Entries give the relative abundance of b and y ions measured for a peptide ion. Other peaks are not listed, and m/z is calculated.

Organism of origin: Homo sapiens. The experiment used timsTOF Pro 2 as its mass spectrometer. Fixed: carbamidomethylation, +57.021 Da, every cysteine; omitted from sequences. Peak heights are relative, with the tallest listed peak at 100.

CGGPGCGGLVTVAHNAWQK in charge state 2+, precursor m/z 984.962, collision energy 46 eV
429.155 71 b5
461.251 79 y3
532.288 47 y4
589.186 55 b6
646.207 81 b7
646.331 100 y5
783.390 37 y6
816.313 94 b9
854.427 34 y7
915.381 19 b10
953.495 66 y8
1016.429 71 b11
1054.543 66 y9
1115.497 40 b12
1153.611 24 y10
1380.738 32 y13
1437.636 21 b15
1508.673 32 b16
1597.790 68 y15

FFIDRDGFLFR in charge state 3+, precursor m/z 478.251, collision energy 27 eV
295.144 22 b2
322.187 42 y2
435.271 49 y3
455.748 43 y7^2
513.262 47 y8^2
569.804 100 y9^2
582.340 18 y4
639.361 12 y5
643.338 77 y10^2
754.388 8 y6
851.405 19 b7
998.473 8 b8
1111.557 18 b9

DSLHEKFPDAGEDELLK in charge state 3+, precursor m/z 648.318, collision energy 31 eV
260.197 87 y2
373.281 12 y3
453.209 82 b4
477.738 92 b8^2
502.324 62 y4
535.251 100 b9^2
543.769 87 y10^2
582.252 26 b5
599.280 25 b11^2
617.350 68 y5
663.802 32 b12^2
710.347 52 b6
721.315 68 b13^2
745.872 26 y13^2
746.393 32 y6
785.836 70 b14^2
803.415 37 y7
814.402 36 y14^2
857.415 27 b7
874.452 31 y8
989.479 30 y9
1086.531 70 y10
1140.532 27 b10
1441.623 24 b13

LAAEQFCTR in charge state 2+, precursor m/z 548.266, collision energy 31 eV
436.197 67 y3
583.266 100 y4
711.324 22 y5
840.367 36 y6
911.404 58 y7
982.441 24 y8